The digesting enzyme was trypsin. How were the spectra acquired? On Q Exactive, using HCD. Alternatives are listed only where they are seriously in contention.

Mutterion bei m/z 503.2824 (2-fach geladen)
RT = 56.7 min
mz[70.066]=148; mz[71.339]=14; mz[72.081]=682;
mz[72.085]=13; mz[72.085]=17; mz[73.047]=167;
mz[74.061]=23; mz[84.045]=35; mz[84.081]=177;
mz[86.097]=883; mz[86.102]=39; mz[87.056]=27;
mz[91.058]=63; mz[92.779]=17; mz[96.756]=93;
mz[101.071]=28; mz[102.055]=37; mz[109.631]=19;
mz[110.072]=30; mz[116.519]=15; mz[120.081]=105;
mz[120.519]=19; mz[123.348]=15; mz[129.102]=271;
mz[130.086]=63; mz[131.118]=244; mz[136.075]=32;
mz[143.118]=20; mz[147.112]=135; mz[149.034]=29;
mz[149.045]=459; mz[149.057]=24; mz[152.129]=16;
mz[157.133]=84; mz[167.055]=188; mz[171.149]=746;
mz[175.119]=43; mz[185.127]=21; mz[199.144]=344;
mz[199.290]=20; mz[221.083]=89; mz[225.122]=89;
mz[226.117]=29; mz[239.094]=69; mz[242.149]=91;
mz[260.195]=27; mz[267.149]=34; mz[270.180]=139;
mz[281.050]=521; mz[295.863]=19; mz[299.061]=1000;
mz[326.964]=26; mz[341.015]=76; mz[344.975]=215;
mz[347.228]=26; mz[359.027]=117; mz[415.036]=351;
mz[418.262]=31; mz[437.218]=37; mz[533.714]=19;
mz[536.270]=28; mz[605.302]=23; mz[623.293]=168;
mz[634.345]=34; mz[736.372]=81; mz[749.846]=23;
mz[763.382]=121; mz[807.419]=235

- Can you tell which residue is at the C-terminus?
  K, that is, lysine.

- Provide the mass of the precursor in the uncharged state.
  Taking the proton mass 1.00728 off the m/z and then multiplying by 2 gives 1004.550 Da.

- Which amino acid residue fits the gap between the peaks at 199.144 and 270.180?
  Observed difference: 71.036. Matching residue: alanine (A). Residue mass: 71.037.

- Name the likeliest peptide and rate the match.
  VVALSTSSNK
How sure: 0.99

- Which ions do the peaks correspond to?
  147.112 (y1); 536.270 (y5); 623.293 (y6); 736.372 (y7); 807.419 (y8); 199.144 (b2); 270.180 (b3); 129.102 (y1-H2O); 130.086 (y1-NH3); 171.149 (a2); 72.081 (V immonium); 74.061 (T immonium); 84.081 (K-NH3 immonium); 86.097 (L/I immonium); 87.056 (N immonium)